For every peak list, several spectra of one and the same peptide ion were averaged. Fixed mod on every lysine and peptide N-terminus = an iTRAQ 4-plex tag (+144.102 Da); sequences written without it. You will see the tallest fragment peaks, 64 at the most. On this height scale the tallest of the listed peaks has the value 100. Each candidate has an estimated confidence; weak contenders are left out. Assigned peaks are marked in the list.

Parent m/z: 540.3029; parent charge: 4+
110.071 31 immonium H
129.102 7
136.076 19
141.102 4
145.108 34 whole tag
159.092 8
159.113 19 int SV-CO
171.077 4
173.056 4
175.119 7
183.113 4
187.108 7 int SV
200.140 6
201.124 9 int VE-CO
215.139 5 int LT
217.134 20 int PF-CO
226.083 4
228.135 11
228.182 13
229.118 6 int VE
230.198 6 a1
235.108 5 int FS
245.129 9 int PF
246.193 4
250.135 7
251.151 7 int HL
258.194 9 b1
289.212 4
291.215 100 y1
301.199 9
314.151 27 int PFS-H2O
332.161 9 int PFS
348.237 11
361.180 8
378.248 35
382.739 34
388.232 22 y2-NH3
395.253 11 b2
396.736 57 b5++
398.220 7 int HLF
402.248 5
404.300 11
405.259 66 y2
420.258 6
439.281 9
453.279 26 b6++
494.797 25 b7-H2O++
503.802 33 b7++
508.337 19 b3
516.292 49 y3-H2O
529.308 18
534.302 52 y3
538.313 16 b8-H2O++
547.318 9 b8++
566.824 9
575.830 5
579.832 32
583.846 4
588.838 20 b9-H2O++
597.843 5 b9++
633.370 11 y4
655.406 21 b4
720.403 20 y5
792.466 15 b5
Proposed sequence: IHLFHLTSTPFSVENK
Posterior probability: 99%
PTMs: only the fixed ones
Elemental formula: C95[13C]6H156N24[15N]2O26
Calculated mass: 2157.1826 Da
Intensity explained: 72%
Bond coverage: 14 of 15
Residues the ladder does not order: P10-F11

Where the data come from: Origin (species): Plasmodium falciparum. Fragmentation type: HCD.